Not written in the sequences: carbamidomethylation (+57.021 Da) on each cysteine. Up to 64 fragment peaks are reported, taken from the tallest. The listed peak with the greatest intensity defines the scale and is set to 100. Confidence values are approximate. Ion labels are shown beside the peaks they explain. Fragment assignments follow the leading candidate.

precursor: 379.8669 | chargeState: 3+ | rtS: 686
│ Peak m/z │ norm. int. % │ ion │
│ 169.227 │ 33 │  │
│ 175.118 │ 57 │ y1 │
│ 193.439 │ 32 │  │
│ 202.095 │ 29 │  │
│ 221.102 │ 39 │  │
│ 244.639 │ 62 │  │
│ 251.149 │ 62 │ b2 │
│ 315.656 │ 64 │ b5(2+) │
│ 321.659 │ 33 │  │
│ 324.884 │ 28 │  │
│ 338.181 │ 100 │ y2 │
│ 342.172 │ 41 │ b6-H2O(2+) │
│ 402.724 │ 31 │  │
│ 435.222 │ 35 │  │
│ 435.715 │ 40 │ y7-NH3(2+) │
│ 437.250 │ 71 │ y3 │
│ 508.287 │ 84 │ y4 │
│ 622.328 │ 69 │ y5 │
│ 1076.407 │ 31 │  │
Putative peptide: LHQHNAVYR
Est. probability: 99%
Chemical formula: C50H76N18O13; Theoretical neutral mass: 1136.5839 Da; Precursor error: -4.4 ppm; Matched intensity: 62%; Cleavages seen: 6 of 8; Protein match: Putative CRISPR-associated protein Cas5 (cas5-2, A0A060HNY8); Neutral mass: 1136.579 Da; Residues the ladder does not order: L1-H2, Q3-H4

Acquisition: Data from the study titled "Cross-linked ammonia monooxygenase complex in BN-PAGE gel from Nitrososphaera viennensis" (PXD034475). This sample is of Nitrososphaera viennensis EN76 origin. Experimental condition: strain: EN76; material: membrane protein complex (ammonia monooxygenase band); treatment: DSSO cross-linking; medium: freshwater medium with ammonium chloride and pyruvate, continuous culture; extract: DDM membrane extract, BN-PAGE band 7. The digesting enzyme was trypsin. Precursors were fragmented using HCD; instrument: Q Exactive HF.